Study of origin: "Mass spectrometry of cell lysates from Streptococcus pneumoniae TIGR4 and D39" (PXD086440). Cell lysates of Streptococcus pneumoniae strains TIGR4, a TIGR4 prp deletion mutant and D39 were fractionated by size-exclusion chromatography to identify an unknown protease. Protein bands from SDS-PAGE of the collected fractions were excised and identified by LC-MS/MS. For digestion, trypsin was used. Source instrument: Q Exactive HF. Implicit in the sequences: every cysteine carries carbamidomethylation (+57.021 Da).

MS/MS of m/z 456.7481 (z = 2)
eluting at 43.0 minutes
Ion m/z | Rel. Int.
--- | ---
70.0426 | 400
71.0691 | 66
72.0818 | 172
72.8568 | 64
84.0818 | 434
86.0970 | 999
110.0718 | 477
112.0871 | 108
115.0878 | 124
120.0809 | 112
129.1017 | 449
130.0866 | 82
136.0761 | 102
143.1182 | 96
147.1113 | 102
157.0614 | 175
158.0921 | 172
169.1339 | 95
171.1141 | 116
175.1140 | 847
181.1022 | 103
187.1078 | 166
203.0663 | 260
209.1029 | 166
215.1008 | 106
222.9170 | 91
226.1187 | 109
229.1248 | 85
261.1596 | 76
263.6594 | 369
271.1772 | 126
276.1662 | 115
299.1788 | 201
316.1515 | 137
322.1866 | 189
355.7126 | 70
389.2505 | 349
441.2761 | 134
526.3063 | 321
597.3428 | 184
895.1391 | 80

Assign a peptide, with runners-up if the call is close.
SDLAHLTR
ID confidence: 0.99

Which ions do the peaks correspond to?
86.0970,L/I immonium
110.0718,H immonium
263.6594,y4++
389.2505,y3
526.3063,y4
203.0663,b2
299.1788,y5++
322.1866,internal LAH
597.3428,y5
158.0921,y1-NH3
209.1029,internal AH
316.1515,b3
276.1662,y2
112.0871,R-NH3 immonium
355.7126,y6++

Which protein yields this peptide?
Cell shape-determining protein MreC (mreC, Q8DMY2, Streptococcus pneumoniae), residues 59 to 66.

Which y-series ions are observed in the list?
y2, y3, y4, y5 and y6.